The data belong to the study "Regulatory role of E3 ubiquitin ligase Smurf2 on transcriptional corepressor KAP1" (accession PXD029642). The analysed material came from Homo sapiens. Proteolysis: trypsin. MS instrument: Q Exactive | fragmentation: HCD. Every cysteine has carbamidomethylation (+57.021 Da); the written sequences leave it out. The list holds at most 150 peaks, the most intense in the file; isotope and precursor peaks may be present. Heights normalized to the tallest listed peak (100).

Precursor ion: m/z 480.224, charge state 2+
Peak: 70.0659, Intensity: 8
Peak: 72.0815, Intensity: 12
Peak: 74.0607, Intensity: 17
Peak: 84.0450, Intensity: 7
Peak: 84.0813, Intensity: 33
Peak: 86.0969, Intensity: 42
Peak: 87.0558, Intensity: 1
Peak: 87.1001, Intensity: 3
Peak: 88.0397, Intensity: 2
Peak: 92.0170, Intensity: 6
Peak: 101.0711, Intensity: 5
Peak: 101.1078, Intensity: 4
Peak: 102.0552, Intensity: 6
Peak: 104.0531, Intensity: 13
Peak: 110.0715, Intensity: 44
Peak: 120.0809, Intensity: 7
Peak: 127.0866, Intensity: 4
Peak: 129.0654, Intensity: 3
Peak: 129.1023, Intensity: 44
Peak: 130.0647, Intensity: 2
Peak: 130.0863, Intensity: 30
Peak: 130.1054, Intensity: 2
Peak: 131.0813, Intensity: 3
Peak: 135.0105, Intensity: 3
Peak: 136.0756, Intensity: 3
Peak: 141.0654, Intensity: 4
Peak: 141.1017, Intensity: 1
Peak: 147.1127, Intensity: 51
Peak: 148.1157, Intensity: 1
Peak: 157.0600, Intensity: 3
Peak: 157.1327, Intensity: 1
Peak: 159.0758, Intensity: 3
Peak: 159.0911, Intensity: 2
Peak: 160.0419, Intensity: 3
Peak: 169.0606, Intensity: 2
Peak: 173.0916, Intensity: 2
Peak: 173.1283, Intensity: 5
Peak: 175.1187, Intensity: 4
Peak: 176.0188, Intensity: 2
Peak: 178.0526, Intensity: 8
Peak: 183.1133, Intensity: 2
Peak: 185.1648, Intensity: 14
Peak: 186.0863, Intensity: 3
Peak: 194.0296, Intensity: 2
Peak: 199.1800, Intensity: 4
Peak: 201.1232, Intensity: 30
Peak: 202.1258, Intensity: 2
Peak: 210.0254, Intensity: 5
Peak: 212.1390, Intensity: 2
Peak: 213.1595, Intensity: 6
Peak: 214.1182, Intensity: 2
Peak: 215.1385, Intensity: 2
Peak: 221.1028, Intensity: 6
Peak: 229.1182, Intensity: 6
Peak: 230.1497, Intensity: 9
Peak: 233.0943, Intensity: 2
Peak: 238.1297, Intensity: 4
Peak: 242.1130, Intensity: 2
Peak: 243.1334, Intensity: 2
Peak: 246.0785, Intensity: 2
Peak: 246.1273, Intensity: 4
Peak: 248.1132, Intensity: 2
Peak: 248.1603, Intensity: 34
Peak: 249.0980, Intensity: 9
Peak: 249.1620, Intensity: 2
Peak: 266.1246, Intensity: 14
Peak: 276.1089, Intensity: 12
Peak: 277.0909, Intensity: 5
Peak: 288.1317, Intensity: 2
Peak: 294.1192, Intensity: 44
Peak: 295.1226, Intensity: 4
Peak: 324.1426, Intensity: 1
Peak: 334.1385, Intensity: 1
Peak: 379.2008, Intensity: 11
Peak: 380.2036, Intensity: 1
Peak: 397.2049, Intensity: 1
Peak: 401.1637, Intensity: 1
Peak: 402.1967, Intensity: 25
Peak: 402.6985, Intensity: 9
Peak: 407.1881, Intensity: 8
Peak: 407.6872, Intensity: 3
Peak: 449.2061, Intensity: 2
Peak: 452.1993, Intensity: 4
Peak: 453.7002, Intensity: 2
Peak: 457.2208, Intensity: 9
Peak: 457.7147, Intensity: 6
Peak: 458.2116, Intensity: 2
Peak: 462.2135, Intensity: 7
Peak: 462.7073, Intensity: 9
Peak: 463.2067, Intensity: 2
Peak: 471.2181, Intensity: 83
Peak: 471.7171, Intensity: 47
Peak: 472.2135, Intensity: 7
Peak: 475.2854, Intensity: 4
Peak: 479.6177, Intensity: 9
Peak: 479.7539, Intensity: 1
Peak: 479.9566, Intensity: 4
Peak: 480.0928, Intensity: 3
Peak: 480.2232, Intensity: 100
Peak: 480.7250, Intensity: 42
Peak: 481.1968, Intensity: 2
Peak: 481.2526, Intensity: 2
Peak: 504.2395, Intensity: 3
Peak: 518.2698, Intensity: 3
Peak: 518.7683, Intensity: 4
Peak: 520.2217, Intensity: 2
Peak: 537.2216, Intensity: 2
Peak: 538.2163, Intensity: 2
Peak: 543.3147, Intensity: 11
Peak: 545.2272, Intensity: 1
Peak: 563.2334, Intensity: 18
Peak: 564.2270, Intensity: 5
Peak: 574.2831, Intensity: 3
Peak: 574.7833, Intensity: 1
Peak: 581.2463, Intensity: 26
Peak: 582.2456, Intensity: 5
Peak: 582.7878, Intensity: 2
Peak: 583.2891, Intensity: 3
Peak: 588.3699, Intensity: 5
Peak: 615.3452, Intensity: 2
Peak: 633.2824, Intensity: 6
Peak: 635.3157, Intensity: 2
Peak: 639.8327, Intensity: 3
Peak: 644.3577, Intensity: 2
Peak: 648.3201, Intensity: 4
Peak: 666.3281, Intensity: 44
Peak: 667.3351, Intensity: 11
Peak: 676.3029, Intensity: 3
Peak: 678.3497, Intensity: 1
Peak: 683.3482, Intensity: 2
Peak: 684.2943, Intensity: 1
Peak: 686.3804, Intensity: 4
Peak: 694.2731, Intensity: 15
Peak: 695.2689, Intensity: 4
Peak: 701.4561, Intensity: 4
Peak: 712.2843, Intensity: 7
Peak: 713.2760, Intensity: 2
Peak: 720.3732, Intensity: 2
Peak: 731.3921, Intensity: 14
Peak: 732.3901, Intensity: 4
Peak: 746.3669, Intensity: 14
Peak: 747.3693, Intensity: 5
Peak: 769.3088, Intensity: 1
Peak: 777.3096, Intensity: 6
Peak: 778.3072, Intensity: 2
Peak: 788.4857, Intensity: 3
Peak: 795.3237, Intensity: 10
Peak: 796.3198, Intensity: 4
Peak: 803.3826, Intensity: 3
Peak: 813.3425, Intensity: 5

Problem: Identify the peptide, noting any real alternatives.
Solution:
- [+27.9949]-QHWTMTK (90%)

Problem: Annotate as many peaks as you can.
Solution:
- y1, 147.1127
- y2, 248.1603
- y3, 379.2008
- y5, 666.3281
- y6, 803.3826
- y6++, 402.1967
- b1, 157.0600
- b2, 294.1192
- b4, 581.2463
- b5, 712.2843
- y1-H2O, 129.1023
- y1-NH3, 130.0863
- y2-H2O, 230.1497
- y5-H2O, 648.3201
- b2-H2O, 276.1089
- b2-NH3, 277.0909
- b4-H2O, 563.2334
- b5-H2O, 694.2731
- b6-H2O, 795.3237
- a1, 129.0654
- a2, 266.1246
- a3, 452.1993
- a5, 684.2943
- parent-H2O++, 471.2181
- parent++, 480.2232
- TM internal, 233.0943
- WT internal, 288.1317
- HW internal, 324.1426
- WTMT internal, 520.2217
- imm(T), 74.0607
- imm(Q-NH3), 84.0450
- imm(K-NH3), 84.0813
- imm(Q), 101.0711
- imm(K), 101.1078
- imm(M), 104.0531
- imm(H), 110.0715
- imm(W), 159.0911
- y1-H2O iso1, 130.1054
- y1 iso1, 148.1157
- y2 iso1, 249.1620
- b2 iso1, 295.1226
- y3 iso1, 380.2036
- y6++ iso1, 402.6985
- parent-H2O++ iso1, 471.7171
- parent++ iso1, 480.7250
- b4 iso1, 582.2456
- y5 iso1, 667.3351
- b6-H2O iso1, 796.3198

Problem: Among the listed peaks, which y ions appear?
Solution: y1, y2, y3, y5 and y6.

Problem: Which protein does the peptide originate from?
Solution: Transcription intermediary factor 1-beta (TRIM28, Q13263), residues 331 to 337.

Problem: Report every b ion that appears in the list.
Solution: b1, b2, b4 and b5.